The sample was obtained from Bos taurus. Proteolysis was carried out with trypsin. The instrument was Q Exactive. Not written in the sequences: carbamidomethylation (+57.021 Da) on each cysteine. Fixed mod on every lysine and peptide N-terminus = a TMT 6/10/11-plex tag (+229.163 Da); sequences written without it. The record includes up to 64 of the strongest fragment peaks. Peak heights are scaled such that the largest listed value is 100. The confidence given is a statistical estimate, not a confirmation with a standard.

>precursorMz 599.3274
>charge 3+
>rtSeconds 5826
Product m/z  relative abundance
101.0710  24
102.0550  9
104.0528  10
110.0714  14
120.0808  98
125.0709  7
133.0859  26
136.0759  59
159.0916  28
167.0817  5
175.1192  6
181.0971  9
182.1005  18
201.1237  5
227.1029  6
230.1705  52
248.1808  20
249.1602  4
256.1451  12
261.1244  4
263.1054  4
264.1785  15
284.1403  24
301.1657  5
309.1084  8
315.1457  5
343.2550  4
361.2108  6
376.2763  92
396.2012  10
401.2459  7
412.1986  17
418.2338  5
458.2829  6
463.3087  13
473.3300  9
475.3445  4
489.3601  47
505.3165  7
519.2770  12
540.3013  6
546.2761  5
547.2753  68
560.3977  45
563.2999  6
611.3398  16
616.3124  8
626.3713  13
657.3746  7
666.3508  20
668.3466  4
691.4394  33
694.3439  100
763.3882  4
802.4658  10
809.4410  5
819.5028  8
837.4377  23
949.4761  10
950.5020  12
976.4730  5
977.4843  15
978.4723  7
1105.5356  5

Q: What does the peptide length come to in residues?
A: A total of 11 residues.

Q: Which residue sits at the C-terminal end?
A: K (lysine).

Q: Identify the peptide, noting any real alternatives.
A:
1) MGEFPWQMAIK (0.99)

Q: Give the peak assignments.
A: {"imm Q": 101.0710, "imm E": 102.0550, "imm M": 104.0528, "imm F": 120.0808, "imm W": 159.0916, "whole tag": 230.1705, "int(PW-CO)": 256.1451, "int(PW)": 284.1403, "int(WQ)": 315.1457, "b_1+": 361.2108, "y_1+": 376.2763, "int(PWQ)": 412.1986, "b_2+": 418.2338, "y_2+": 489.3601, "a_3+": 519.2770, "b_3+": 547.2753, "y_3+": 560.3977, "a_4+": 666.3508, "y_4+": 691.4394, "b_4+": 694.3439, "y_5-NH3+": 802.4658, "y_5+": 819.5028, "a_6+": 949.4761, "b_6+": 977.4843, "b_7+": 1105.5356}

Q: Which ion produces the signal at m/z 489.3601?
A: m/z 489.3601 = y_2+; the last 2 residues (IK), charge 1+.